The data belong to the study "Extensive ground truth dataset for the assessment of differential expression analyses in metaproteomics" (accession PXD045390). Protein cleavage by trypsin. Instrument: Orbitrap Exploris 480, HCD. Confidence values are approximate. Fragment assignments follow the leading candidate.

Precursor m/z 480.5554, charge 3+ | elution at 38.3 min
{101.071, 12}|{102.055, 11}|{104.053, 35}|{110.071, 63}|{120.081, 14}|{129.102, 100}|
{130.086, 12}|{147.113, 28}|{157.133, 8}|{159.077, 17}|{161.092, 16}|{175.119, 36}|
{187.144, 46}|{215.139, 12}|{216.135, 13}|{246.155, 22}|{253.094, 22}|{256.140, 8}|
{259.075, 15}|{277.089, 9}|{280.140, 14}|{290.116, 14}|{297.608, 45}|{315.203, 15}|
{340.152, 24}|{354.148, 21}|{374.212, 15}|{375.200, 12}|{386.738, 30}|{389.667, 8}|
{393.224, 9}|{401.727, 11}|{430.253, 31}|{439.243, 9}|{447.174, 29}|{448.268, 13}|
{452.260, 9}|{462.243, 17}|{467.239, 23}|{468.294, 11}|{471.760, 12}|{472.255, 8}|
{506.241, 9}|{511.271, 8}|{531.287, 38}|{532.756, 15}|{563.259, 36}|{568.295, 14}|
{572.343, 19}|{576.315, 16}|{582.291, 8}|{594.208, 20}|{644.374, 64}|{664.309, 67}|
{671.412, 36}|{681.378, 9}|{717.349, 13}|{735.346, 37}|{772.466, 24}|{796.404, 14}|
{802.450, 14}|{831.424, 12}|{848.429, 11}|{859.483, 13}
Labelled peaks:
* 110.071 = Imm-H
* 175.119 = y1
* 104.053 = Imm-M
* 467.239 = y8^2+
* 374.212 = y3
* 259.075 = b2-18
* 532.756 = y9^2+
* 796.404 = y7
* 568.295 = y5
* 101.071 = Imm-Q
* 102.055 = a1
* 681.378 = y6
* 277.089 = b2
* 256.140 = y4^2+
* 511.271 = y4
* 582.291 = y10^2+
Rank 1: EM(ox)VMHDLGHAQR
Reliability: secure
Modified residues: oxidation on M2
Cleavages seen: 9 of 11
Observed mass: 1438.644 Da
Residues whose order the peaks leave open: E1-M2, A10-Q11
Looks chimeric with: DHGHM(ox)LATGMEAR [z=3] - y2 246.155, b2 253.094, y3 375.200, b4 447.174, y4 506.241, y5 563.259, b5 594.208, y6 664.309, y7 735.346, y8 848.429